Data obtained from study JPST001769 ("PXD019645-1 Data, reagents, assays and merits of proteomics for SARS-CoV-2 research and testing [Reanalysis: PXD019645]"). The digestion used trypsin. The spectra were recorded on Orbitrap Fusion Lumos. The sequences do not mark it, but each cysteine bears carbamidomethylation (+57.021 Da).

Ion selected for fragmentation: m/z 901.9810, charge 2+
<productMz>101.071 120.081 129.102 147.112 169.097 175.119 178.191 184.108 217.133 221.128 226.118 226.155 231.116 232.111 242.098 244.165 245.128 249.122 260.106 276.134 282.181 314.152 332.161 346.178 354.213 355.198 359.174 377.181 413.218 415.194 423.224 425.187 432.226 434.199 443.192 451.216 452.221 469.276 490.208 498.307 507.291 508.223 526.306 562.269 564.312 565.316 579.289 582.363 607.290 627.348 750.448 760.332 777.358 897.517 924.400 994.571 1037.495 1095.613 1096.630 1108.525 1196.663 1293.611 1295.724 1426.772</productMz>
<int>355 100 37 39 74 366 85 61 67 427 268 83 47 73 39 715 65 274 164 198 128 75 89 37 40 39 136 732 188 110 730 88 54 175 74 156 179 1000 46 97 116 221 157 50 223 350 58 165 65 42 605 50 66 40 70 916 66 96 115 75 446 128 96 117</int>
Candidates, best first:
#1 TFQMVTTPFPALPQPK (99%)
Error: +2.1 ppm
Share of listed intensity explained: 70%
Bond coverage: 12 of 15
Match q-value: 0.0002
Observed mass: 1801.947 Da
Order taken from the database: T1-F2, P10-A11, P13-Q14
Assigned peaks: Imm-Q at 101.071; Imm-F at 120.081; y1-H2O at 129.102; y1 at 147.112; internal PA at 169.097; internal PF-CO at 217.133; a2 at 221.128; internal PQ at 226.118; y2-H2O at 226.155; internal MV at 231.116; internal QM-CO at 232.111; y2 at 244.165; internal PF at 245.128; b2 at 249.122; internal QM at 260.106; internal FQ at 276.134; internal PAL at 282.181; internal MVT-H2O at 314.152; internal MVT at 332.161; internal TPF at 346.178; y3-H2O at 354.213; y3-NH3 at 355.198; b3-H2O at 359.174; b3 at 377.181; internal PFPA at 413.218; y4 at 469.276; b4-H2O at 490.208; internal PALPQ at 507.291; b4 at 508.223; y5 at 582.363; b5 at 607.290; y7 at 750.448; y8 at 897.517; y9 at 994.571; y10 at 1095.613; y11 at 1196.663; y12 at 1295.724; y13 at 1426.772